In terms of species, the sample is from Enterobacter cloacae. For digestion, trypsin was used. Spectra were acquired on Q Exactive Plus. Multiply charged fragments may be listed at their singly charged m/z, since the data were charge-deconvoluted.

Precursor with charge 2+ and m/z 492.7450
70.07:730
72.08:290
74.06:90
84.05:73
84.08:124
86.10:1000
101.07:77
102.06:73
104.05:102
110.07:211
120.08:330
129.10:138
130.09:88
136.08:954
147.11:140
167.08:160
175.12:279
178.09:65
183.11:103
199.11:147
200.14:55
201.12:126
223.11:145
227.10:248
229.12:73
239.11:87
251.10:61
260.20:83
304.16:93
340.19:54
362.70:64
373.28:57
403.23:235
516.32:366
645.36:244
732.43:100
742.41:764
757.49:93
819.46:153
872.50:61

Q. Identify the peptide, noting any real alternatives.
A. [Gln->pyro-Glu]-QMPEIVER
Match probability: 0.99
Competing matches: nothing close

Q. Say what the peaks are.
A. imm P 70.07, imm V 72.08, a1 84.05, imm L/I 86.10, imm Q 101.07, imm E 102.06, imm M 104.05, y1 175.12, internal PE-CO 199.11, internal VE-CO 201.12, internal PE 227.10, internal VE 229.12, y2 304.16, internal PEI 340.19, y6-H2O 2+ 362.70, y3 403.23, y4 516.32, y5 645.36, y6 742.41